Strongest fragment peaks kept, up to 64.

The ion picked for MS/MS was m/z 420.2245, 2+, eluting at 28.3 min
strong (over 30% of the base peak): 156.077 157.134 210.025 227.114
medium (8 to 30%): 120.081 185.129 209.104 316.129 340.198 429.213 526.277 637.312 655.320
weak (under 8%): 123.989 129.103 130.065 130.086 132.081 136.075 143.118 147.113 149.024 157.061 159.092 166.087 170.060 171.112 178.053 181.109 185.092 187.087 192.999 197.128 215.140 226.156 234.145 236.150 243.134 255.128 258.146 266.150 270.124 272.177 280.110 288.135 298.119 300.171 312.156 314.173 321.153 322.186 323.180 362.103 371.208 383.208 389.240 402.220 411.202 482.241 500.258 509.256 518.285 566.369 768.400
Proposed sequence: ALEWLAH 99%
Modified residues: none
Chemical formula: C40H58N10O10
Theoretical neutral mass: 838.4337 Da
Backbone bonds with an ion: 6 of 6
Protein: Immunoglobulin heavy variable 2-26 (IGHV2-26, A0A0B4J1V2)
Residues whose order the peaks leave open: none
Ions assigned: {"a2": 157.134, "y1": 156.077, "y2": 227.114, "b2": 185.129, "y3": 340.198, "y4": 526.277, "y5": 655.320, "internal EW": 316.129, "y2-H2O": 209.104, "internal LEW": 429.213, "y5-H2O": 637.312, "internal EW-H2O": 298.119, "internal LEW-H2O": 411.202, "internal LE-CO": 215.140, "internal EW-CO": 288.135, "imm W": 159.092, "internal WL": 300.171, "internal LE": 243.134, "internal WL-CO": 272.177, "y3-H2O": 322.186, "internal WLA": 371.208, "b3": 314.173, "b4-H2O": 482.241, "y6": 768.400}

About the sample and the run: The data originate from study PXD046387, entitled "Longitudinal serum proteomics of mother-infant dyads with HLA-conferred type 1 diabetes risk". Species of origin: Homo sapiens. Experimental condition: material: serum; clinical group: HLA-conferred type 1 diabetes risk; time: time of delivery. Protease used: trypsin. Fragment spectra were generated by HCD and measured on Q Exactive HF.